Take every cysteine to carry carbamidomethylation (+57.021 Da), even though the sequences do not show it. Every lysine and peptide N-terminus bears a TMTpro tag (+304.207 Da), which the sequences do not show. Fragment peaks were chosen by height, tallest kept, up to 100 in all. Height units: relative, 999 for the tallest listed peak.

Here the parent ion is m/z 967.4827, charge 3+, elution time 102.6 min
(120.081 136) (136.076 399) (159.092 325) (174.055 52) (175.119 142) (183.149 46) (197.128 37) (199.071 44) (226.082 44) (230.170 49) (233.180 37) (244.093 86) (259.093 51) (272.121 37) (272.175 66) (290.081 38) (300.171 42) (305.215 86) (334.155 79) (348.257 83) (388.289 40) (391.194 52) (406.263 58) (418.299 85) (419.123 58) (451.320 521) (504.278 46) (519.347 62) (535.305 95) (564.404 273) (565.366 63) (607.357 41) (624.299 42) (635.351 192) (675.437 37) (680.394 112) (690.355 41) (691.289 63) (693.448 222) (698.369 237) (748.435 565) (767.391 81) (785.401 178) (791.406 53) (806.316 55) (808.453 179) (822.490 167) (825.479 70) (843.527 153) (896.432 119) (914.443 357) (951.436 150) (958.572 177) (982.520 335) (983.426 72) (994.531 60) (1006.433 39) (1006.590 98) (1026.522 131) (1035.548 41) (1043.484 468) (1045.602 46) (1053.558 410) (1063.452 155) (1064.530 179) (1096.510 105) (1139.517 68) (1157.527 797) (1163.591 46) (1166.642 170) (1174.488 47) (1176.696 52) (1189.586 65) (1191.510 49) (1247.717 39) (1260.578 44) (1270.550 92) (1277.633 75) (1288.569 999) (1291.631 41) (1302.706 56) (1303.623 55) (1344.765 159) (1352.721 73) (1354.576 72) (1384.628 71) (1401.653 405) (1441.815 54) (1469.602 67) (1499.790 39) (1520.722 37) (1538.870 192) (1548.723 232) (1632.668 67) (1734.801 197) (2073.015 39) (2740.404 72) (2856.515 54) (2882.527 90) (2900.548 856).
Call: TEYSEENMLFWLACEELK - secure, 99%
Modified residues: only the fixed ones; Elemental formula: C118[13C]14H200N24[15N]4O40S2; Mass error: -0.2 ppm; Species: Rattus norvegicus; Stretches of unproven order: none
Ions assigned: y1 451.320, y2 564.404, y3 693.448, y4 822.490, y5 982.520, y6 1053.558, y7 1166.642, y8 1352.721, y9 1499.790, b1 406.263, b2 535.305, b3 698.369, b4 785.401, b5 914.443, b6 1043.484, b7 1157.527, b8 1288.569, b9 1401.653, b10 1548.723, b11 1734.801, y3-H2O 675.437, y6-H2O 1035.548, b4-H2O 767.391, b5-H2O 896.432, b7-H2O 1139.517, b8-H2O 1270.550, b9-NH3 1384.628, a8 1260.578, a10 1520.722, EN-H2O internal 226.082, EN internal 244.093, EE internal 259.093, WL-CO internal 272.175, CE internal 290.081, WL internal 300.171, FW internal 334.155, CEE internal 419.123, immonium F 120.081, immonium Y 136.076, immonium W 159.092, whole tag 305.215
Looks chimeric with: CGILPISQESLILGDVAYYDYQGSLDEEEER/4 at m/z 967.22, with y1 175.119, b3 635.351, y5 691.289, b4 748.435, y6 806.316, b6 958.572, y8 1006.433, b7 1045.602, y9 1063.452, y10 1191.510, b9 1302.706, y11 1354.576, y12 1469.602, y13 1632.668

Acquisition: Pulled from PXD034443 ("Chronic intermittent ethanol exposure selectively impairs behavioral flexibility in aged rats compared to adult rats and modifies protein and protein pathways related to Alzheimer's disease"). organism=Rattus norvegicus. Sample conditions: material: hippocampus; time: aged (70 weeks old at start); tmt mix: ethanol gavage and water gavage rats; fraction: 22. Digestion: trypsin. The data come from Q Exactive HF.